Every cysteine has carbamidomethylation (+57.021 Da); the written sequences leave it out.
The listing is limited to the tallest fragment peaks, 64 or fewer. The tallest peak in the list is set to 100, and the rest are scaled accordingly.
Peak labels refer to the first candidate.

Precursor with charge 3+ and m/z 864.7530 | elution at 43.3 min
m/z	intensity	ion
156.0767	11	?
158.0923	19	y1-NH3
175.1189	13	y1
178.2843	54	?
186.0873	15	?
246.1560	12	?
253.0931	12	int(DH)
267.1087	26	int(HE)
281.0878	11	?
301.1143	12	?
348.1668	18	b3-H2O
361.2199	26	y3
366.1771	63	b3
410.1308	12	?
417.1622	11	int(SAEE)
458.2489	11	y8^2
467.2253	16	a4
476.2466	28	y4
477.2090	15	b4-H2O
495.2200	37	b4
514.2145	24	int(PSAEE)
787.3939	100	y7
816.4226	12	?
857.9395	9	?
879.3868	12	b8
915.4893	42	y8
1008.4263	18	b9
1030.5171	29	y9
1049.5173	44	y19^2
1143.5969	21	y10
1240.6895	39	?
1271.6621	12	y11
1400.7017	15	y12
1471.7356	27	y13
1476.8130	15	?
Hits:
1) LDHEPSAEEIAEQLDKPVDDVSR, 0.99
PTMs: none; Theoretical neutral mass: 2591.2351 Da; Precursor error: +0.8 ppm; Intensity explained: 76%; Cleavages seen: 14 of 22; Organism: Escherichia coli; Residues whose order the peaks leave open: L1-H3, P5-E8, P17-D19, V21-S22

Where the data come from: Taxonomy: Escherichia coli. Sample details: run type: fraction series; strain: K12; material: affinity pull-down eluate from cell lysate; genotype: SPA-tagged yacL; treatment: anti-FLAG pull-down, bait YacL; extract: sulfo-SDA crosslinked tryptic peptides, peptide size exclusion fraction; fraction: SEC fraction 08. The digest was prepared with trypsin. Source instrument: Orbitrap Fusion Lumos.